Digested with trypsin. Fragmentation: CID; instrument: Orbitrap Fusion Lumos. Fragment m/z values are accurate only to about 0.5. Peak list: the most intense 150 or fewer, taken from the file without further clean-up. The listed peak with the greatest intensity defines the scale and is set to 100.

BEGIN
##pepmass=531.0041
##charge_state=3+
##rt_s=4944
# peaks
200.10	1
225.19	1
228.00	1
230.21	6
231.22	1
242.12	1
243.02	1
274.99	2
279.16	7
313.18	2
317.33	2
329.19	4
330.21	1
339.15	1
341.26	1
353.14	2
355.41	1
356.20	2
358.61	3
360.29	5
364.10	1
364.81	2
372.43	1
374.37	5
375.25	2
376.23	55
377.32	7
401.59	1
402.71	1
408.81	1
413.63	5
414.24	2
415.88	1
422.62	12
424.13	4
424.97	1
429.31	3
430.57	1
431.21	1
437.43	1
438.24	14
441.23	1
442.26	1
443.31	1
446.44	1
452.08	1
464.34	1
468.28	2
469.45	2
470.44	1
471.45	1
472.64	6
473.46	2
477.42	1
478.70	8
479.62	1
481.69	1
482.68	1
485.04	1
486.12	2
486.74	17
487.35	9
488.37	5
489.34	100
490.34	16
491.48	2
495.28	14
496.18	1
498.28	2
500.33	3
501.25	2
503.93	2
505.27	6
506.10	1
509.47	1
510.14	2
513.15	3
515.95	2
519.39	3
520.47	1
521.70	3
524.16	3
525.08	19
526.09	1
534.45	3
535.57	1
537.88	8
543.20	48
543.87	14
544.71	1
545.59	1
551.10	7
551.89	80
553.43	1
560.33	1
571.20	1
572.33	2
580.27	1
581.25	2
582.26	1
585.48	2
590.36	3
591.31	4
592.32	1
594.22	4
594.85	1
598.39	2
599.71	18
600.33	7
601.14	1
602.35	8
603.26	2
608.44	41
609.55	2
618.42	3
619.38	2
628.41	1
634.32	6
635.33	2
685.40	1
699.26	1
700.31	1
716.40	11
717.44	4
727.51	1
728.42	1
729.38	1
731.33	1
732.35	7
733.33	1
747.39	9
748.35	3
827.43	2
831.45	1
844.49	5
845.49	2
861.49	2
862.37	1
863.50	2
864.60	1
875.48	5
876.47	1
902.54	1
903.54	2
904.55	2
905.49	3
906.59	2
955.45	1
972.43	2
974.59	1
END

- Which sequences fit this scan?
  {"FK(tmt)EIQNLIK(tmt)": 0.99}

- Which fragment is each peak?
  374.37 -> b4++, 376.23 -> y1, 377.32 -> y1 isotope, 422.62 -> y5++, 438.24 -> b5++, 486.74 -> b6-NH3++ or b6-H2O++, 487.35 -> b2-H2O, 489.34 -> y2, 490.34 -> y2 isotope, 495.28 -> b6++, 505.27 -> b2, 506.10 -> b2 isotope, 525.08 -> prec-H2O+++, 543.87 -> y7++, 551.89 -> b7++, 599.71 -> b8-H2O++ or b8-NH3++, 602.35 -> y3, 603.26 -> y3 isotope, 608.44 -> b8++, 634.32 -> b3, 635.33 -> b3 isotope, 716.40 -> y4, 717.44 -> y4 isotope, 747.39 -> b4, 748.35 -> b4 isotope, 844.49 -> y5, 845.49 -> y5 isotope, 875.48 -> b5, 876.47 -> b5 isotope